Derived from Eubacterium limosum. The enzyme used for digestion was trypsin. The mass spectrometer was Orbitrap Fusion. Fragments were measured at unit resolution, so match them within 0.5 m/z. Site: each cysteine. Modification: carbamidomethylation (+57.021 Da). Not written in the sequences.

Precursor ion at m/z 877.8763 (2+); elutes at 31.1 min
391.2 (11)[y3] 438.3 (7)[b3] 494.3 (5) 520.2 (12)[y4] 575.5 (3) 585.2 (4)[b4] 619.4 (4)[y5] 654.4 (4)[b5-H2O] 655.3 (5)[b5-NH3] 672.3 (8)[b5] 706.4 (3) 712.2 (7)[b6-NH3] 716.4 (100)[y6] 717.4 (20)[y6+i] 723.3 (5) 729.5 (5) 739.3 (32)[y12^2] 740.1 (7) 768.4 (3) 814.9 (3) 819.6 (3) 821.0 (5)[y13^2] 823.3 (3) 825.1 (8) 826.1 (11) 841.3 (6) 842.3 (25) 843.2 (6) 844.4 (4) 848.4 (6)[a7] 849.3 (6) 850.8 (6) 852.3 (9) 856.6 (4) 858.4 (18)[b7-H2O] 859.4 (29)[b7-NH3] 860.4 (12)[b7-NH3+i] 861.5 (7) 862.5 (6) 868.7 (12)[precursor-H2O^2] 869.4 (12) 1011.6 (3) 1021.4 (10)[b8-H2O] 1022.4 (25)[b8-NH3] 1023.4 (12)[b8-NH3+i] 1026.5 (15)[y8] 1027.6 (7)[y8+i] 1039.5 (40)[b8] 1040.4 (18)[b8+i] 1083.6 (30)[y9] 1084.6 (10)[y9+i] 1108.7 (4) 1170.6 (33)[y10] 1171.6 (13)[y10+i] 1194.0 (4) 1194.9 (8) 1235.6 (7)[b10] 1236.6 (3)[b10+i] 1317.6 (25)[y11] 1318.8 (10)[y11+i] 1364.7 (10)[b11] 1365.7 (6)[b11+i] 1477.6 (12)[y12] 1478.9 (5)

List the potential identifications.
NYCFSGFYPVESER (high, 99%)

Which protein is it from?
CRISPR-associated endoribonuclease Cas6 (B2M23_03880, A0AAC9QSH4), residues 50 to 63 (other genes whose proteins hold it: 1).

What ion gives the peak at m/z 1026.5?
The signal at m/z 1026.5 corresponds to y8, namely the last 8 residues (FYPVESER), charge 1+.

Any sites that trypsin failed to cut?
Zero missed sites.

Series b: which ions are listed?
b3, b4, b5, b8, b10 and b11.